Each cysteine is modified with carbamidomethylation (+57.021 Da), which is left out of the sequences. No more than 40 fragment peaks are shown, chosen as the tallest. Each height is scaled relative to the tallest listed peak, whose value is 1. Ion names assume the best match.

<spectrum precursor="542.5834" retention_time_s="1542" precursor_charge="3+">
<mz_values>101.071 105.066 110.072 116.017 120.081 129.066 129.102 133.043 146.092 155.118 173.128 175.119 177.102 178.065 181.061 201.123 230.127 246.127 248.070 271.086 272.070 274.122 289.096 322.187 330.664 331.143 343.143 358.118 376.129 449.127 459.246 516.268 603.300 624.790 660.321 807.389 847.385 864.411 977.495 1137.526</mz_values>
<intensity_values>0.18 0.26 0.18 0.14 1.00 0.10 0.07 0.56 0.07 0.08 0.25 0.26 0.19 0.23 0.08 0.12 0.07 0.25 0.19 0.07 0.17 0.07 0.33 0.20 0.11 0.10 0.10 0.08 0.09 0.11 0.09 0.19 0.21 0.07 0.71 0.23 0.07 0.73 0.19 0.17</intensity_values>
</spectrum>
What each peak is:
175.119,y(1) +R
322.187,y(2) +F
459.246,y(3) +H
230.127,y(3)^2
516.268,y(4) +G
603.300,y(5) +S
660.321,y(6) +G
330.664,y(6)^2
807.389,y(7) +F
864.411,y(8) +G
977.495,y(9) +L
1137.526,y(10) +C
201.123,b(2) +LS
847.385,y(8)-NH3
343.143,b(3)-H2O
173.128,a(2)
246.127,internal-CL-CO
248.070,internal-SC
274.122,internal-CL
289.096,internal-CQ
331.143,internal-CLG
358.118,internal-SCQ-H2O
376.129,internal-SCQ
449.127,internal-CQC
101.071,imm Q
110.072,imm H
120.081,imm F
133.043,imm C(cam)
Interpretation: LSCQCLGFGSGHFR
Confidence: 99%
Competing matches: n/a
Elemental formula: C69H104N22O20S2; Precursor mass error: +2.8 ppm; Intensity explained: 82%; Cleavages seen: 11 of 13; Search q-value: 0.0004; Precursor neutral mass: 1624.728 Da; Stretches of unproven order: L1-S2, C3-Q4

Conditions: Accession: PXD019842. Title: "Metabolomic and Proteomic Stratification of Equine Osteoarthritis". Source organism: Equus caballus. Proteolytic enzyme: trypsin. The instrument used was Q Exactive.